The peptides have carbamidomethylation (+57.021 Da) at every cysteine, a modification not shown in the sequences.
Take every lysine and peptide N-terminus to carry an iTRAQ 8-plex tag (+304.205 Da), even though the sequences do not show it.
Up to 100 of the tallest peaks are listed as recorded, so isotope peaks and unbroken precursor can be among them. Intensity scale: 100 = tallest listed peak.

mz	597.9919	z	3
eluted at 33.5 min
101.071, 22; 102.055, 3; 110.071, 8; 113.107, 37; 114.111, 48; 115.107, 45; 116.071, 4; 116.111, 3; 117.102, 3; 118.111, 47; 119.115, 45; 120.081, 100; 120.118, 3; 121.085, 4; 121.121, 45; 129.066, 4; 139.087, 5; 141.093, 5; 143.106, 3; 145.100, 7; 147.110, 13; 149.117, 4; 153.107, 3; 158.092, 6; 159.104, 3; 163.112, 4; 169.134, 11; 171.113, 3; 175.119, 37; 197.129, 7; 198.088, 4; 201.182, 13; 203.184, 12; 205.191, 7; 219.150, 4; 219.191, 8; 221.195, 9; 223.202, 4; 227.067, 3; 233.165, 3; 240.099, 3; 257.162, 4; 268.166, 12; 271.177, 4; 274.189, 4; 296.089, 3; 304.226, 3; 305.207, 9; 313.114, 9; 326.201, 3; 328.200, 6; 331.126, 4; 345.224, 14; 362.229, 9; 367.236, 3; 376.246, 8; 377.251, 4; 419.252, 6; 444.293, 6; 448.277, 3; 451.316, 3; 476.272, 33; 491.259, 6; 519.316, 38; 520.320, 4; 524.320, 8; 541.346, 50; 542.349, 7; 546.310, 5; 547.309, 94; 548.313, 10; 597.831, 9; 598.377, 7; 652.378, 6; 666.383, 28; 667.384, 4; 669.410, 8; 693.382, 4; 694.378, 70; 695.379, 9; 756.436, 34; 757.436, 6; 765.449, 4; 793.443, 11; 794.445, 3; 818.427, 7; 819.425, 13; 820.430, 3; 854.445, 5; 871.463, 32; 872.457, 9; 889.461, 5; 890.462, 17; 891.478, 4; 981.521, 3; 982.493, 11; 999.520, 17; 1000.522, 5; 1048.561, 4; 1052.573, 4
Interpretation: GGGAFVQN[+0.9840]SQPVAVR (0.99)
Modified residues: deamidation on N8
Error: -2.4 ppm
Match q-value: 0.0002
Observed mass: 1790.954 Da
What each peak is:
101.071: Q immonium
113.107: tag reporter
114.111: tag reporter
115.107: tag reporter
116.111: tag reporter
117.102: tag reporter
118.111: tag reporter
119.115: tag reporter
120.118: tag reporter
121.121: tag reporter
129.066: internal-GA
158.092: y1-NH3
169.134: internal-PV-CO
171.113: internal-VA
175.119: y1
197.129: internal-PV
257.162: y2-NH3
268.166: internal-PVA
271.177: y5^2+
274.189: y2
313.114: internal-QN[+0.9840]S-H2O
328.200: y3-NH3
331.126: internal-QN[+0.9840]S
345.224: y3
362.229: b1
367.236: internal-PVAV
419.252: b2
444.293: y4
448.277: a3
476.272: b3
491.259: y9-H2O^2+
519.316: a4
520.320: a4 M+1
524.320: y5-NH3
541.346: y5
542.349: y5 M+1
547.309: b4
548.313: b4 M+1
652.378: y6-NH3
666.383: a5
667.384: a5 M+1
669.410: y6
694.378: b5
695.379: b5 M+1
756.436: y7
757.436: y7 M+1
793.443: b6
794.445: b6 M+1
854.445: y8-NH3
871.463: y8
981.521: y9-H2O
982.493: y9-NH3
999.520: y9
1000.522: y9 M+1

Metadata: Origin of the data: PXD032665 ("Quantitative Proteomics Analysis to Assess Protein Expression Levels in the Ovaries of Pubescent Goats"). The sample was obtained from Capra hircus. Sample conditions: strain: Anhui white goat; material: ovary; itraq mix: prepubertal and pubertal ovaries. The sample was digested using trypsin. These spectra were measured on Q Exactive HF.